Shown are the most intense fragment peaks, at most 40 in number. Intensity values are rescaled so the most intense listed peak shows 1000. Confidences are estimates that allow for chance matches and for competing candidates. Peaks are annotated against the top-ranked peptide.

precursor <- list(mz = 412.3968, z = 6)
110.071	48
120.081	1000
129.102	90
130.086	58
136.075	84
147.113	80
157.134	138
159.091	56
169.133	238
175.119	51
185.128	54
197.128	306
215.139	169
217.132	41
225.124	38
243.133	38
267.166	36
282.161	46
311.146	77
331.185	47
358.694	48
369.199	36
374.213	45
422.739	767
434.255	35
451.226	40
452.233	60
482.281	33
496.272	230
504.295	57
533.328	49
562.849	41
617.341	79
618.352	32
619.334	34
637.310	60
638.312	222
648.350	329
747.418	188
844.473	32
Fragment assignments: 175.119 (y1 +R) | 369.199 (y3 +HG) | 482.281 (y4 +L) | 243.133 (b2 +LE) | 562.849 (b9^2) | 225.124 (b2-H2O) | 215.139 (a2) | 110.071 (immonium H) | 120.081 (immonium F)
Proposed sequence: LELRVPLRFPVEENASHLHGR
Confidence in the match: 0.90
Formula: C110H177N35O30; Precursor error: -1.2 ppm; Matched intensity: 28%; Species: Mus musculus; Order not fixed by the main ion series: L1-E2, L3-F9, P10-H17, H19-G20

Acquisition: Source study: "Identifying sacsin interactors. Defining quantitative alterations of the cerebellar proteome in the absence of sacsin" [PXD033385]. The study's record names Homo sapiens and Mus musculus. Recorded for this sample: strain: C57BL/6; material: cerebellum; genotype: Sacs knockout; extract: whole tissue lysate (8 M urea); method: Orbitrap Exploris 480. Digestion of the proteins employed trypsin. Note that fragmentation was by HCD.